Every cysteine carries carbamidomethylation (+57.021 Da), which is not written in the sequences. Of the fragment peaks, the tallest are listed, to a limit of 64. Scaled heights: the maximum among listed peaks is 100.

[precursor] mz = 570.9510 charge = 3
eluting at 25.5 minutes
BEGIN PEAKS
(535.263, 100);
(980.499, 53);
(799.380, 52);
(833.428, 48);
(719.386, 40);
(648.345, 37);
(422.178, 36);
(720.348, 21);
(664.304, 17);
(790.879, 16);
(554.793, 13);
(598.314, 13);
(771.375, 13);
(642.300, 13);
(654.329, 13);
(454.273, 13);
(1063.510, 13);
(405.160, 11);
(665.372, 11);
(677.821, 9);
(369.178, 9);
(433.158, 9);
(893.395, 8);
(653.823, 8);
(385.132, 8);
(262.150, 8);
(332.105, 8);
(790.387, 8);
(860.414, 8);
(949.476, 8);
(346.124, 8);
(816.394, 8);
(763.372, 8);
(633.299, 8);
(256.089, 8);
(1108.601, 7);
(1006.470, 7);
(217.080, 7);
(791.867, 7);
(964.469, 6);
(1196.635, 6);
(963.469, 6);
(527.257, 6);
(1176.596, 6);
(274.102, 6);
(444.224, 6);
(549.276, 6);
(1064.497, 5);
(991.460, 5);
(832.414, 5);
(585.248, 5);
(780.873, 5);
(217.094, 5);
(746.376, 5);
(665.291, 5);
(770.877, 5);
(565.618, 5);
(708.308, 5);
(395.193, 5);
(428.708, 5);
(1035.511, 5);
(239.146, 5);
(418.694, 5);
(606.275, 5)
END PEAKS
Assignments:
262.150 y2 +SR
422.178 y3 +C
535.263 y4 +L
648.345 y5 +I
719.386 y6 +A
833.428 y7 +N
980.499 y8 +F
1108.601 y9 +K
554.793 y9++
598.314 y10++ +S
720.348 y12++ +DE
770.877 y13++ +T
799.380 y14++ +G
1063.510 b10
1176.596 b11 +I
405.160 y3-NH3
816.394 y7-NH3
963.469 y8-NH3
653.823 y11-H2O++
654.329 y11-NH3++
790.387 y14-H2O++
790.879 y14-NH3++
369.178 b4-H2O
585.248 b6-H2O
860.414 b8-H2O
1035.511 a10
217.080 internal TD
274.102 internal GTD
346.124 internal TDE
433.158 internal TDES
964.469 y8-NH3 isotope
Sequence: LGTDESKFNAILCSR
Estimated probability: 99%
Calculated mass: 1709.8407 Da | Cleavages seen: 12 of 14 | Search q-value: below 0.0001 | Source protein: Annexin A11 (Anxa11, P97384) | Residues: 370-384 | Precursor neutral mass: 1709.831 Da | Order taken from the database: D4-E5, S14-R15

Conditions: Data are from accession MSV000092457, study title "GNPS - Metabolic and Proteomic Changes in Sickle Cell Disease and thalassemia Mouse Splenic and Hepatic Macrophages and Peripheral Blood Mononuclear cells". Sampled organism(s): Mus musculus. Protein digestion was performed with trypsin. The mass spectrometer was timsTOF Pro 2.